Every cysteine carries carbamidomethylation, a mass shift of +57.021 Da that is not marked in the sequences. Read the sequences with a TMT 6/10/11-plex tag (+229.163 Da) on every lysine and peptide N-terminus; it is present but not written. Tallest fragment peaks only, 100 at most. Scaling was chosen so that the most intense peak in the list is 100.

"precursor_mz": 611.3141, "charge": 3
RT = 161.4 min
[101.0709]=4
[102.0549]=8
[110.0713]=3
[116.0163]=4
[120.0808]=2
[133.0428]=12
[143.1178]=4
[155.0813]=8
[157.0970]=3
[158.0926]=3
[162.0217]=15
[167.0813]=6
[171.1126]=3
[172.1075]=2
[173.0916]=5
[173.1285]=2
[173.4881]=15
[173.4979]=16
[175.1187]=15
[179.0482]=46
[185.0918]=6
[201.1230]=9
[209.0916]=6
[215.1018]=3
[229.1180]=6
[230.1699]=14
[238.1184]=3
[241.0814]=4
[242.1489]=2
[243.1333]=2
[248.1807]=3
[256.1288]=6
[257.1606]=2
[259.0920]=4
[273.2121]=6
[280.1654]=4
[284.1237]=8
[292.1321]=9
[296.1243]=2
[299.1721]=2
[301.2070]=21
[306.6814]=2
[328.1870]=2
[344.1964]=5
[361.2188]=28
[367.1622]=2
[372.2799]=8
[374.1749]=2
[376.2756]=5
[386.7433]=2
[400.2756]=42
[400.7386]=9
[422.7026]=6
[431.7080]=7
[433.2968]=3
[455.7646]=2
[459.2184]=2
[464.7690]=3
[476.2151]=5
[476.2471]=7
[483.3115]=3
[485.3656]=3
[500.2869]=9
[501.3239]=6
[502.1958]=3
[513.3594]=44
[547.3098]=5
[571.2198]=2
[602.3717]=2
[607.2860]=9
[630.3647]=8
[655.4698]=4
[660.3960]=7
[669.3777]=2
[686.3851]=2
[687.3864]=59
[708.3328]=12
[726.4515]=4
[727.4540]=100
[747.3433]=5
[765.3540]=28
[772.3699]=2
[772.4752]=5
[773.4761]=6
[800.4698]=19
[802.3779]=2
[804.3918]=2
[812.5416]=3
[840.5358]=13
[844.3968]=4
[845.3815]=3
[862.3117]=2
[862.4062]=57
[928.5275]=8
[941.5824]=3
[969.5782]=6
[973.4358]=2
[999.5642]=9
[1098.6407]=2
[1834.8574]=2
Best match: AVTEGIQAVEEPSIC (confidence 99%)
PTMs: only the fixed ones
Chemical formula: C75[13C]4H131N18[15N]O28S
Intensity explained: 33%
Bonds covered: 12 of 14
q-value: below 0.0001
Residues the ladder does not order: P12-S13
Labelled peaks:
imm(Q)	101.0709
imm(E)	102.0549
imm(C(cam))	133.0428
y1	179.0482
whole tag	230.1699
a1	273.2121
y2	292.1321
int GIQ	299.1721
b1	301.2070
a2	372.2799
b2	400.2756
y4	476.2151
b3-H2O	483.3115
b3	501.3239
a4	602.3717
b4	630.3647
b5-H2O	669.3777
b5	687.3864
a6	772.4752
b6	800.4698
b7	928.5275
b8	999.5642
b9	1098.6407
Probably mixed in: AVLVDLEPGTMDSVR (3+, m/z 611.00): y1 175.1187, y3 361.2188, y4 476.2471, b3 513.3594, y5 607.2860, y6 708.3328, b5 727.4540, y7 765.3540, b6 840.5358, y8 862.4062, b7 969.5782

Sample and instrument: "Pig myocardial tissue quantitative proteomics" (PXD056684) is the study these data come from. The sample derives from Sus scrofa domesticus. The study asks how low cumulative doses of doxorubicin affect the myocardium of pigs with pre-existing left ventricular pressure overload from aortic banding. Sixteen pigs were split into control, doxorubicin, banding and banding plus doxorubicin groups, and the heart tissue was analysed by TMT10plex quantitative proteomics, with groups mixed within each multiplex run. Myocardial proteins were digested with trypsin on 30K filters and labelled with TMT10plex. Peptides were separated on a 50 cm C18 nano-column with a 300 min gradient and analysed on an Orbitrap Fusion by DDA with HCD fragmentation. Experimental condition: strain: Large White; material: myocardial tissue. Digestion: trypsin. Precursors were fragmented using HCD; instrument: Orbitrap Fusion.